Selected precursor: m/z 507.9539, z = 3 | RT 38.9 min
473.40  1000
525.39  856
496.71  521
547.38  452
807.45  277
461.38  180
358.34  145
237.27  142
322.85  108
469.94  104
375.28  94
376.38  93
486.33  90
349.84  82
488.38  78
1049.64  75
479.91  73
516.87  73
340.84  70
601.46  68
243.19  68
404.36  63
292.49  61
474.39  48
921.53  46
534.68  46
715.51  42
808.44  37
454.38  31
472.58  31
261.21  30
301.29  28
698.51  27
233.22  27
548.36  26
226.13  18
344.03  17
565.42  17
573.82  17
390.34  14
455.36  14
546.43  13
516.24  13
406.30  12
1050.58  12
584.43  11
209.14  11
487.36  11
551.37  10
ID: [TMT6plex]-GPYPYNQPK[TMT6plex] (confidence 0.99)
PTMs: a TMT 6/10/11-plex tag on the N-terminus and a TMT 6/10/11-plex tag on K9
Formula: C66[13C]8H110N14[15N]2O18
Monoisotopic mass: 1520.8393 Da
Share of listed intensity explained: 71%
Backbone bonds with an ion: 6 of 8
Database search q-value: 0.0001
Organism: Homo sapiens
Identified fragments:
mz,ion
376.38,y1
473.40,y2
237.27,y2++
601.46,y3
301.29,y3++
715.51,y4
488.38,y6++
547.38,b3
322.85,b4++
807.45,b5
404.36,b5++
921.53,b6
461.38,b6++
1049.64,b7
525.39,b7++
698.51,y4-NH3
358.34,y4++ or y1-H2O
474.39,y2 M+1
548.36,b3 M+1
808.44,b5 M+1
1050.58,b7 M+1

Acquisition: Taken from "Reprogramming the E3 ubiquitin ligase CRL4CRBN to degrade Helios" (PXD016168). Sample species: Homo sapiens. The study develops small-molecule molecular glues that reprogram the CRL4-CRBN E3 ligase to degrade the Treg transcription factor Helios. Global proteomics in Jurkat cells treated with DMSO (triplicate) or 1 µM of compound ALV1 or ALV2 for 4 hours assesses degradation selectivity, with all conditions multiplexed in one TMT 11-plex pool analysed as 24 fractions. For digestion, trypsin was used. Spectra were recorded on Orbitrap Fusion Lumos using CID fragmentation. Fragment tolerance: 0.5 m/z.